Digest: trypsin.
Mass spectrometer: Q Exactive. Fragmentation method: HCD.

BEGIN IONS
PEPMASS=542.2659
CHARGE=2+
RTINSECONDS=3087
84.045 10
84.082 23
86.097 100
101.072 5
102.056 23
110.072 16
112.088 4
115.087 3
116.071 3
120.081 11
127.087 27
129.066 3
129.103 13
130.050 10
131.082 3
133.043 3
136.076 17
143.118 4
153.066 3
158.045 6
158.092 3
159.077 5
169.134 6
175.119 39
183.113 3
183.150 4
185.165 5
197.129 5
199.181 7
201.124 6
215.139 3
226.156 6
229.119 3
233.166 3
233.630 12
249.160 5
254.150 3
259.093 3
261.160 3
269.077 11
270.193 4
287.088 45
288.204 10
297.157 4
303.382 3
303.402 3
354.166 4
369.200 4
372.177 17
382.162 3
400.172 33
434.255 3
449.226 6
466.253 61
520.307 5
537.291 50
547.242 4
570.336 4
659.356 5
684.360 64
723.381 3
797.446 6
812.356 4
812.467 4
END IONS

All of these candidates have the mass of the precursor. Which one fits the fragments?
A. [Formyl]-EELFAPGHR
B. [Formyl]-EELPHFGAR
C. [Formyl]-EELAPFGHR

Select A ([Formyl]-EELFAPGHR). Matched b and y ions by option: 11 for A, 6 for B and 7 for C.

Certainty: 0.90
Peak labels: Imm-E-H2O 84.045, Imm-L/I 86.097, Imm-E 102.056, Imm-H 110.072, Imm-R-NH3 112.088, Imm-F 120.081, a1 130.050, b1 158.045, y1-NH3 158.092, y1 175.119, int. LF-CO 233.166, y4 2+ 233.630, a2 259.093, int. LF 261.160, b2-H2O 269.077, b2 287.088, y3 369.200, a3 372.177, b3-H2O 382.162, b3 400.172, y4-NH3 449.226, y4 466.253, y5 537.291, b4 547.242, y6 684.360, y7 797.446